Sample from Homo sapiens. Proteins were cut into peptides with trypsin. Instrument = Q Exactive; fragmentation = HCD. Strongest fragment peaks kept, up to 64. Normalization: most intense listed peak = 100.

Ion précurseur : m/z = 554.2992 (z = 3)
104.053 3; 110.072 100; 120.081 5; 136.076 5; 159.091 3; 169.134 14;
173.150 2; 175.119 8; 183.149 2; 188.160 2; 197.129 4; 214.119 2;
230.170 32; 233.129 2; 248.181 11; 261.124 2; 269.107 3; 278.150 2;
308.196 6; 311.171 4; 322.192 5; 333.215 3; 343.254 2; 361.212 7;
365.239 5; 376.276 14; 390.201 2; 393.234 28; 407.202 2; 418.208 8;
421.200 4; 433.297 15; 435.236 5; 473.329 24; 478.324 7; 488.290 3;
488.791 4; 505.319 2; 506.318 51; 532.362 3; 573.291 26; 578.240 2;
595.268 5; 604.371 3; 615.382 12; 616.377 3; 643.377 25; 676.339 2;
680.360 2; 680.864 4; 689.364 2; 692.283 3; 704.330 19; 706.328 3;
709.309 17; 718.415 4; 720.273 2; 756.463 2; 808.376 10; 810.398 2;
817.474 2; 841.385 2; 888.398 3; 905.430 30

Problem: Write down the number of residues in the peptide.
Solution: 11 residues.

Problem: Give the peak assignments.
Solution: 175.119 (y1), 435.236 (y3), 595.268 (y4), 709.309 (y5), 808.376 (y6), 905.430 (y7), 393.234 (b1), 506.318 (b2), 643.377 (b3), 322.192 (b3²⁺), 756.463 (b4), 418.208 (y3-NH3), 578.240 (y4-NH3), 692.283 (y5-NH3), 888.398 (y7-NH3), 365.239 (a1), 478.324 (a2), 615.382 (a3), 169.134 (int. PV-CO), 197.129 (int. PV), 214.119 (int. VN), 233.129 (int. PY-CO), 261.124 (int. PY), 311.171 (int. PVN), 110.072 (immonium H), 136.076 (immonium Y), 230.170 (intact tag)

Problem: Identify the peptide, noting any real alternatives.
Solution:
1. [TMT6plex]-YLHIPVNC[Carbamidomethyl]PYR (near certain)